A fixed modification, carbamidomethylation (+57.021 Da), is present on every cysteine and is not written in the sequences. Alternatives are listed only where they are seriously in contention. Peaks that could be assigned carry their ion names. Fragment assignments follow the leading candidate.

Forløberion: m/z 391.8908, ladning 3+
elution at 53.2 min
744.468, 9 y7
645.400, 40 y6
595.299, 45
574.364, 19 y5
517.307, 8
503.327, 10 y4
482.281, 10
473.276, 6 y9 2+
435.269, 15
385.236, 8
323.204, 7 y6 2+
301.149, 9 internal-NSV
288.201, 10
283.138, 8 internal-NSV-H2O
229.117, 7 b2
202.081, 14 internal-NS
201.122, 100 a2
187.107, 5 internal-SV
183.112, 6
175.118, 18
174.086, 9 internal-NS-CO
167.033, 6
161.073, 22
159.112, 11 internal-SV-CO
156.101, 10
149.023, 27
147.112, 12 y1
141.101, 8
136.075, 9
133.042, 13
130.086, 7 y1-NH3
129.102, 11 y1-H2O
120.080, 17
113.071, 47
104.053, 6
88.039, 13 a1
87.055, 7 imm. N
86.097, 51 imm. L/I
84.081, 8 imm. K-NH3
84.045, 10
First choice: DINSVAASLRK
P(correct): 0.99
PTMs: none | Precursor mass error: -0.7 ppm | Matched intensity: 55% | Bond coverage: 6 of 10 | Measured neutral mass: 1172.651 Da | Residues whose order the peaks leave open: D1-I2, N3-S4, S8-R10

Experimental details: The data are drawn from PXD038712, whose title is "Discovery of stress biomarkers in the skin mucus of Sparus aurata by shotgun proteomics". The sample material stems from Sparus aurata. Conditions of this sample: material: skin mucus; treatment: hypoxia. The digestion used trypsin. The experiment used Q Exactive as its mass spectrometer.